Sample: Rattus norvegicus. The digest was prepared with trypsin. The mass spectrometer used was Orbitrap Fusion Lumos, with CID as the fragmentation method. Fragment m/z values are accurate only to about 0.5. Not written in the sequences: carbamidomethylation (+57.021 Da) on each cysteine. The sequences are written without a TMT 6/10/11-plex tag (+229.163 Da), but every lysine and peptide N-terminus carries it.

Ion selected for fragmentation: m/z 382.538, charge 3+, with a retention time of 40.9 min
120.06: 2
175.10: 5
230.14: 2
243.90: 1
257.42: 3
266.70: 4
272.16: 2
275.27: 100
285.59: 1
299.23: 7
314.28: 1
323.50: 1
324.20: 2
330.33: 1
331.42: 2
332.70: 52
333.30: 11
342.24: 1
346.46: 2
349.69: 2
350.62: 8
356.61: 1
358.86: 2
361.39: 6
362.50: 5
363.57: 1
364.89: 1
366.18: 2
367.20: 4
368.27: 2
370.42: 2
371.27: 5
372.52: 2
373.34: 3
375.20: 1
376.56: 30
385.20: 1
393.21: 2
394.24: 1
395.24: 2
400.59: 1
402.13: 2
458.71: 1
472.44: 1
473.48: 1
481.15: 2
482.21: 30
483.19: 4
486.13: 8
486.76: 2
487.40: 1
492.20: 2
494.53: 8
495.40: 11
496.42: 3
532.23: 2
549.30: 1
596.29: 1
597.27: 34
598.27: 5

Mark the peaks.
- 175.10: y1
- 275.27: y4^2
- 332.70: y5^2
- 367.20: b1
- 482.21: b2
- 597.27: b3
- 299.23: b3^2
- 376.56: precursor-18^3
- 483.19: b2 isotope
- 598.27: b3 isotope

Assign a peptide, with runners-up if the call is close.
HDDFARR (confidence 99%)

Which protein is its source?
Glycine cleavage system P protein (Gldc, A0A8I6AWV3), residues 64 to 70; the same sequence is also encoded elsewhere (other genes: 1).

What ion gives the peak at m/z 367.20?
m/z 367.20 is due to b1, that is, the first residue (H), charge 1+.

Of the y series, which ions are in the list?
y1, y4 and y5.